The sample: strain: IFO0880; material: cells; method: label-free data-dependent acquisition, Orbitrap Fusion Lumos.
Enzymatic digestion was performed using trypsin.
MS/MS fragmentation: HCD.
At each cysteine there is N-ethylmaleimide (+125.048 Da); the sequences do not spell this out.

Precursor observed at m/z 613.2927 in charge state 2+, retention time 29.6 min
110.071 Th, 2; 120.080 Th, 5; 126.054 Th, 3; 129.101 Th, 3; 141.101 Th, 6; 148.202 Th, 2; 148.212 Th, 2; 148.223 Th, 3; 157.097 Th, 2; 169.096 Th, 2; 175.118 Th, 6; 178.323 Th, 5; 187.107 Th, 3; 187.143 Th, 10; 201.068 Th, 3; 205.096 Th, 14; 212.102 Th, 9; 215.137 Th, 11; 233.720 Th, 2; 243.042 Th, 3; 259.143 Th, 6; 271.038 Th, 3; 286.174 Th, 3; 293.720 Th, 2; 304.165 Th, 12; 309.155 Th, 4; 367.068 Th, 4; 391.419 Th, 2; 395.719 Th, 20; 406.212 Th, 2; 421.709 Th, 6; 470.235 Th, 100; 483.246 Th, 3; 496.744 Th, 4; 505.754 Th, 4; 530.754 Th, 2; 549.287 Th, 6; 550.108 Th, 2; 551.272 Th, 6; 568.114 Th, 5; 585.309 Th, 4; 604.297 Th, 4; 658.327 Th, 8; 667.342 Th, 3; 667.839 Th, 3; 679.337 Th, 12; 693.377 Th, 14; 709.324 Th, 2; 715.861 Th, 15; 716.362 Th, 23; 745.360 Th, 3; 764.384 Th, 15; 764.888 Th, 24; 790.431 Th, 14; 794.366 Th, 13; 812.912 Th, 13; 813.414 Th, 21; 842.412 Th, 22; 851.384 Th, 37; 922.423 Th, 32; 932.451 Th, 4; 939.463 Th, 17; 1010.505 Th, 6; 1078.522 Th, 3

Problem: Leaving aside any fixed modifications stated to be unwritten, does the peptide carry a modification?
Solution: No, none to report.

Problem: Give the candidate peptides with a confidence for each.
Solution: FGVAGDGATSSTR (0.99)

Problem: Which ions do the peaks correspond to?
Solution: immonium F = 120.080, y1 = 175.118, b2 = 205.096, y2-17 = 259.143, b3 = 304.165, y12-18^2+ = 530.754, y5 = 551.272, prec-18^2+ = 604.297, y7 = 679.337, y8 = 794.366, y9 = 851.384, y10 = 922.423, y12 = 1078.522

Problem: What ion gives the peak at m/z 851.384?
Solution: The peak at m/z 851.384 comes from y9, that is, the last 9 residues (GDGATSSTR), charge 1+.

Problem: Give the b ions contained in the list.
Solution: b2 and b3.